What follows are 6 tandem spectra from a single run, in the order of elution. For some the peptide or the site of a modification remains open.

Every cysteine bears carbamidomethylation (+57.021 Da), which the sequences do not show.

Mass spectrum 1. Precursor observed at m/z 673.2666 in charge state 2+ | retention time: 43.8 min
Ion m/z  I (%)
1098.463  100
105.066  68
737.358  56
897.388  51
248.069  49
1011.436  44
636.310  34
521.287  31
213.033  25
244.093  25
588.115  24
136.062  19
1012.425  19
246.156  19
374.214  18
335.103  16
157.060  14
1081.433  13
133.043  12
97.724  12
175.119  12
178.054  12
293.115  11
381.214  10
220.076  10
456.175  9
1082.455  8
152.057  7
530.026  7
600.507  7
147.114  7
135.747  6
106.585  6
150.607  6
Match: SCSNCTDFQAR [99%]
Precursor error: -0.0 ppm | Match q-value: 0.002
Annotation: C(cam) immonium 133.043, y1 175.119, a2 220.076, y2 246.156, b2 248.069, b3 335.103, y3 374.214, y4 521.287, y5 636.310, y6 737.358, y7 897.388, y8 1011.436, y9-NH3 1081.433, y9 1098.463

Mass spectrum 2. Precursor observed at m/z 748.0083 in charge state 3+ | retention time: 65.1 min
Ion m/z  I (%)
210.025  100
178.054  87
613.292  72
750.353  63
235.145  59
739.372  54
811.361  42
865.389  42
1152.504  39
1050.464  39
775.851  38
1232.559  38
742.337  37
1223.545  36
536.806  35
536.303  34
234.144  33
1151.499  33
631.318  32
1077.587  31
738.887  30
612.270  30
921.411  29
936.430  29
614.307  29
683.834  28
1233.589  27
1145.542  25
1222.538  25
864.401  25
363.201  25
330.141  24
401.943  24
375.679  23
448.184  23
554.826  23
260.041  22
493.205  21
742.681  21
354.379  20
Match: GSANYKANNVATDAN[Deamidated]HSYTSR [60%]; alternatively GSANYKANN[Deamidated]VATDANHSYTSR [20%]; alternatively GSANYKAN[Deamidated]NVATDANHSYTSR [15%]
Positional isomers that this scan does not fully resolve.
Annotation for the leading candidate: b4 330.141, y3 363.201, y6^2+ 375.679, b5 493.205, y11^2+ 612.270, y5 613.292, precursor-NH3^3+ 742.337, y6 750.353, y14^2+ 775.851, y15^2+ 811.361, y7 865.389, y8 936.430, y10 1152.504, y11 1223.545

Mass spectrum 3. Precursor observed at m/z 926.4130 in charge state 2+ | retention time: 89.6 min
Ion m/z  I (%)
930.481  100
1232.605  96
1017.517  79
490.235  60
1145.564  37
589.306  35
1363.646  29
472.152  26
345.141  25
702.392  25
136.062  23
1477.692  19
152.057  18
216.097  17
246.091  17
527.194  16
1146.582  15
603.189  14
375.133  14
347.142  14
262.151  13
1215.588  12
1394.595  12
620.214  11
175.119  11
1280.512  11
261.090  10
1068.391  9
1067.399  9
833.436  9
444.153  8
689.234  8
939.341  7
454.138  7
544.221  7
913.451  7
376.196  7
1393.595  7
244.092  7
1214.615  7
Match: GGMENMSQSPMLVNNSR [99%]
Precursor error: +2.2 ppm | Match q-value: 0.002
Annotation: y1 175.119, SQ internal 216.097, EN internal 244.092, b3 246.091, ME internal 261.090, y2 262.151, b4 375.133, y3 376.196, b5-NH3 472.152, y4 490.235, y5 589.306, b6-NH3 603.189, b6 620.214, b7-H2O 689.234, y6 702.392, y7 833.436, y8-NH3 913.451, y8 930.481, y9 1017.517, y10 1145.564, y11-NH3 1215.588, y11 1232.605, y12 1363.646, y13 1477.692

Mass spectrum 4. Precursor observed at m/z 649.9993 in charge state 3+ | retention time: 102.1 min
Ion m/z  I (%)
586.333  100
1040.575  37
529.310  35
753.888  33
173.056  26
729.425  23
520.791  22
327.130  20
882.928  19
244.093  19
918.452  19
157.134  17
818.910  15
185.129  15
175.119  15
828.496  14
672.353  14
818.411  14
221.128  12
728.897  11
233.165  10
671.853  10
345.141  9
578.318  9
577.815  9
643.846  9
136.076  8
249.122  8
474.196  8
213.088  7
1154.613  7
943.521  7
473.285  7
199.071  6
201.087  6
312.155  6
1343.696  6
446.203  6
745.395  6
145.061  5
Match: N[Deamidated]GATFISTNPDVSIPKER as its M+1 isotope [90%]
Annotation: a2 145.061, b2 173.056, y1 175.119, PD internal 213.088, TF-CO internal 221.128, b3 244.093, TF internal 249.122, PDV internal 312.155, b4-H2O 327.130, b4 345.141, b5-H2O 474.196, y9^2+ 520.791, y4 529.310, y10^2+ 577.815, y10^2+ isotope 578.318, y12^2+ 671.853, y12^2+ isotope 672.353, y6 729.425, y7 828.496, y8 943.521, y9 1040.575, y10 1154.613

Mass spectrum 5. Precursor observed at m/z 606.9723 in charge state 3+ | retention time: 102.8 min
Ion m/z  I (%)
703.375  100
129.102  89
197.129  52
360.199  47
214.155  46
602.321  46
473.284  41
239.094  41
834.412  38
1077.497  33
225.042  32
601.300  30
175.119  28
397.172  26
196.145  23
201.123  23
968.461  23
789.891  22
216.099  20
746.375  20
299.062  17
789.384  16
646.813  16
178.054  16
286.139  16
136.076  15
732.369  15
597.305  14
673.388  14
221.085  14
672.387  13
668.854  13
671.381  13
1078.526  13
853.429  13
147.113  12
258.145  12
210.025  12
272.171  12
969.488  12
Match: QIN[Deamidated]GLSKNEMTELANR [90%]
Precursor error: +0.5 ppm
Annotation: y1 175.119, LS internal 201.123, a2 214.155, GLS internal 258.145, IN[Deamidated]G internal 286.139, y3 360.199, b4-NH3 397.172, y4 473.284, precursor-NH3^3+ 601.300, y5 602.321, y11^2+ 646.813, y6 703.375, y14^2+ 789.384, y14^2+ isotope 789.891, y7 834.412, b9-NH3 968.461, y9 1077.497

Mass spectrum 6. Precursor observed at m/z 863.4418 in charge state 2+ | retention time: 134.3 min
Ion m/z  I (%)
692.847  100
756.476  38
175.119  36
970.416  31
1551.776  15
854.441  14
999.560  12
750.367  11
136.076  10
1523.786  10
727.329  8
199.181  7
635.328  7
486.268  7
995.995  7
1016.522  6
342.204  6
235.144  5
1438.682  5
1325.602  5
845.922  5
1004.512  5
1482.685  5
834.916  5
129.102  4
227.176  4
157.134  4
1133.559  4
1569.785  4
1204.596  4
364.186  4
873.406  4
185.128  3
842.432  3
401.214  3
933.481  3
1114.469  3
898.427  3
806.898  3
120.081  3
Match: LLDYAEAGDNIGALLR with a sodium ion in place of a proton (+21.982 Da) (unlocalised) [90%]
Annotation: Y immonium 136.076, AL-CO internal 157.134, y1 175.119, AL internal 185.128, a2 199.181, b2 227.176, b3 364.186, b6 727.329, y14^2+ 750.367, y7 756.476, y15^2+ 806.898, precursor-H2O^2+ 854.441, b9 970.416, y10 999.560, b13 1325.602, b14 1438.682, y14-NH3 1482.685, a15 1523.786, b15 1551.776

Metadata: Organism of origin: Staphylococcus aureus. Recorded for this sample: material: cytoplasmic proteins; method: label-free nanoLC-MS/MS. The digestion used trypsin.